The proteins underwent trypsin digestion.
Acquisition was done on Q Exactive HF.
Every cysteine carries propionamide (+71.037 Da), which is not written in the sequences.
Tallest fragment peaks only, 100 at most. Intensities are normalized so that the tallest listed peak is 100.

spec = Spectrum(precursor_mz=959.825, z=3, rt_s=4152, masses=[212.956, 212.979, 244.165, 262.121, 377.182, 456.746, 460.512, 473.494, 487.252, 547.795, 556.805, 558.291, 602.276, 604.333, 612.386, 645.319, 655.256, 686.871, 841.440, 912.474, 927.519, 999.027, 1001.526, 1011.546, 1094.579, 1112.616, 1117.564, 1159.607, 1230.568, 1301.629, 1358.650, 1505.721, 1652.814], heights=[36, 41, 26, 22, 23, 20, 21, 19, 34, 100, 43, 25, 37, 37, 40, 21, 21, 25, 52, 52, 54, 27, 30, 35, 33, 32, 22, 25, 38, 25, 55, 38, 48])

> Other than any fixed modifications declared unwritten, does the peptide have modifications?
No reportable modification.

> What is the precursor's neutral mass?
(m/z − 1.00728) × 3 = 2876.453 Da.

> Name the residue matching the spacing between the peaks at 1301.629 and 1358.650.
For a gap of 57.021, the match is glycine (G), with residue mass 57.021.

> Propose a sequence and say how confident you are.
- KGSGLDSPVAVTIFFGANDSALKDENPK | near certain, 99%

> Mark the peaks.
244.165 (y2+), 487.252 (y4+), 602.276 (y5+), 1001.526 (y9+), 1301.629 (y12+), 1358.650 (y13+), 1505.721 (y14+), 558.291 (b6+), 645.319 (b7+), 841.440 (b9+), 912.474 (b10+), 456.746 (b10++), 1011.546 (b11+), 556.805 (b12++), 686.871 (b14++), 1094.579 (b12-H2O+), 547.795 (b12-H2O++), 604.333 (b13-H2O++)